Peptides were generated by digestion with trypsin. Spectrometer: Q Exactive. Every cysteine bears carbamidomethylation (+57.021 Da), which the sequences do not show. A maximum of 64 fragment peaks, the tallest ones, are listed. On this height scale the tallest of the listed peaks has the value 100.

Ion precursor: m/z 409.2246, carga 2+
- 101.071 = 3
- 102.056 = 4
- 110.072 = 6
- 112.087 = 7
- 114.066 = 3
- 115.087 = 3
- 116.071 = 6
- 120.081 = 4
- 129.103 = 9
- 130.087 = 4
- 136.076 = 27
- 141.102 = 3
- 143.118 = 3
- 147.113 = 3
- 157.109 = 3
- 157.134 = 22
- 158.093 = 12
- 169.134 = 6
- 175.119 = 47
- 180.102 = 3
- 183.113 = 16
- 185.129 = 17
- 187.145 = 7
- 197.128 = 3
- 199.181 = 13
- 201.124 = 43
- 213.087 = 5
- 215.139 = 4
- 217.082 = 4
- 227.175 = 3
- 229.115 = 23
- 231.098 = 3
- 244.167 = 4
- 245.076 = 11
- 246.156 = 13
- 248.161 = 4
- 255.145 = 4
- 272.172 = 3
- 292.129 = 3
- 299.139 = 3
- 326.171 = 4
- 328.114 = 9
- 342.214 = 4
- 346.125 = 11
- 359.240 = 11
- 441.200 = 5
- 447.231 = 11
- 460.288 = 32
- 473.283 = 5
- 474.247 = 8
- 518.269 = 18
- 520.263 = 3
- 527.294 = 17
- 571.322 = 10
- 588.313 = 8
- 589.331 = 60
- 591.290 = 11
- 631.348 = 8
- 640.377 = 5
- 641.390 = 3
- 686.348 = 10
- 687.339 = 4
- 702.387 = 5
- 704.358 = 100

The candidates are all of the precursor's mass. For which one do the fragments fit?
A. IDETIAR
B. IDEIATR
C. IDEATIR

A
Ion types: b and y; matched: 7 for A, 5 for B and 5 for C.

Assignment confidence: 0.98
Fragment ions: imm E at 102.056; imm R-NH3 at 112.087; y1-H2O+ at 157.109; internal IA-CO at 157.134; y1-NH3+ at 158.093; y1+ at 175.119; internal IA at 185.129; internal TI-CO at 187.145; internal TI-H2O at 197.128; a2+ at 201.124; internal ET-H2O at 213.087; internal TI at 215.139; internal DE-CO at 217.082; b2+ at 229.115; internal ET at 231.098; internal DE at 245.076; y2+ at 246.156; internal DET-H2O at 328.114; y3-NH3+ at 342.214; internal DET at 346.125; y3+ at 359.240; b4-H2O+ at 441.200; y4+ at 460.288; y5-H2O+ at 571.322; y5+ at 589.331; y6-H2O+ at 686.348; y6+ at 704.358